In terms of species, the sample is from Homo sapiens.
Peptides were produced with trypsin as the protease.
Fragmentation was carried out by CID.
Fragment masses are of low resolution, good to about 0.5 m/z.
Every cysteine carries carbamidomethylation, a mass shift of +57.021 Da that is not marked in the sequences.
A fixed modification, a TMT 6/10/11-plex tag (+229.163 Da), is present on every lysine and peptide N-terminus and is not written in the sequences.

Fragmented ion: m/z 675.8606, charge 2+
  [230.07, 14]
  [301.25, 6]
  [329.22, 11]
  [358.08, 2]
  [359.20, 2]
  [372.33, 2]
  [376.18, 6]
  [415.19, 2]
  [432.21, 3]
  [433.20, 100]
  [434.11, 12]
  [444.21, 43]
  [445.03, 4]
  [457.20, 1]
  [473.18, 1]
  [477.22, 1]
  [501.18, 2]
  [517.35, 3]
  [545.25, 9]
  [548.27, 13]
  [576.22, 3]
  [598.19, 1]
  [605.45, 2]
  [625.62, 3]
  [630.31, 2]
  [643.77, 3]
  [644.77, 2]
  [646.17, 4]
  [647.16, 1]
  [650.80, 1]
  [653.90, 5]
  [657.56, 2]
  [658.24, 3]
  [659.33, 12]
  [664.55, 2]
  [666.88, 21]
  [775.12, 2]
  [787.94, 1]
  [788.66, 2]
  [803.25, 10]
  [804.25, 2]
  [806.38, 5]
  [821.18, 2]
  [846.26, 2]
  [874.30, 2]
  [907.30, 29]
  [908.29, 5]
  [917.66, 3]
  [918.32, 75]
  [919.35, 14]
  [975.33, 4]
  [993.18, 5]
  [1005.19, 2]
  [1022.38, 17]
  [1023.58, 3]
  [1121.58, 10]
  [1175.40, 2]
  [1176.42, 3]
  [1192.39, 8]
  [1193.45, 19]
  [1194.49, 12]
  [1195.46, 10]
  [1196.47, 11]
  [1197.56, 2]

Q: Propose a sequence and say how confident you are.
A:
#1 VDTEEDGK	secure, 98%

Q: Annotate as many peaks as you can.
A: 376.18 y1 | 433.20 y2 | 548.27 y3 | 806.38 y5 | 907.30 y6 | 1022.38 y7 | 329.22 b1 | 444.21 b2 | 545.25 b3 | 803.25 b5 | 918.32 b6 | 975.33 b7 | 358.08 y1-H2O | 659.33 y4-H2O | 301.25 a1 | 517.35 a3 | 666.88 p-H2O²⁺ | 434.11 y2 M+1 | 445.03 b2 M+1 | 804.25 b5 M+1 | 908.29 y6 M+1 | 919.35 b6 M+1

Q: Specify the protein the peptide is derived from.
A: A-kinase anchor protein 12 (AKAP12, Q02952), residues 335 to 342.

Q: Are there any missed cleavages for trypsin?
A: Count: 0.

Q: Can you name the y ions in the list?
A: y1, y2, y3, y5, y6 and y7.

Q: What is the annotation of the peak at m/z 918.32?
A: The signal at m/z 918.32 corresponds to b6, namely the first 6 residues (VDTEED), charge 1+.